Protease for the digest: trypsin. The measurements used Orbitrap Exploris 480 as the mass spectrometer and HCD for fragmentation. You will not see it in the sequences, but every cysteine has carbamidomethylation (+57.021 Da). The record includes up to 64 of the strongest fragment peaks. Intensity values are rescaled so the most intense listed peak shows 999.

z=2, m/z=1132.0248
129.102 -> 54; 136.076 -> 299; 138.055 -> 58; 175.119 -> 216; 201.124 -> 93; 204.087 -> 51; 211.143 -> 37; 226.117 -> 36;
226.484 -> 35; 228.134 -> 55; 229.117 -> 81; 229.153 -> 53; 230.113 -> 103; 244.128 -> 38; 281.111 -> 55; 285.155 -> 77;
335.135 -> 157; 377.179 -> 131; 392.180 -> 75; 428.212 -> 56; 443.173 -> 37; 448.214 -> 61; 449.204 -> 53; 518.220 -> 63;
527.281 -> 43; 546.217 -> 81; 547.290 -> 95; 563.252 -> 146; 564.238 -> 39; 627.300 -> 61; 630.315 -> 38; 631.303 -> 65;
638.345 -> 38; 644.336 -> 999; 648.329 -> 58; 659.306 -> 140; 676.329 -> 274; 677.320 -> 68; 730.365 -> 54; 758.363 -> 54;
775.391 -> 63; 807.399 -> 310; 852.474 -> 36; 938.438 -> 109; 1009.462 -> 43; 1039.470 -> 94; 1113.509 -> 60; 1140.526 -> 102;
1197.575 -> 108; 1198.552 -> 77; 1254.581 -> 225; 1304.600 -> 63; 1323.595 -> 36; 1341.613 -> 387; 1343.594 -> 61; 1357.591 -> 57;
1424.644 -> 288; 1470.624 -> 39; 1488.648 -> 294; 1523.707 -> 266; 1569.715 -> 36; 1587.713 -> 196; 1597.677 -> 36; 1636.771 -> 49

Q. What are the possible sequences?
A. DLYGNIVM(+15.99)SGGTTMYPGLSDR
Posterior probability: 0.99
Alternative assignments: none close

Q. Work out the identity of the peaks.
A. y6 644.336, y13 1341.613, y7 807.399, imm(Y) 136.076, y14 1488.648, y14-CH4SO 1424.644, b6 676.329, y15-CH4SO 1523.707, y12 1254.581, y1 175.119, y15 1587.713, YGN internal 335.135, b5 563.252, b6-NH3 659.306, y3 377.179, y8 938.438, y11 1197.575, y10 1140.526, y5 547.290, y9 1039.470, a2 201.124, b5-NH3 546.217, b2 229.117, GNI internal 285.155, b3 392.180, b7 775.391, y6-NH3 627.300, NI internal 228.134, b7-NH3 758.363, b4 449.204, b9 1009.462, y14-H2O 1470.624, y15-H2O 1569.715, y13-H2O 1323.595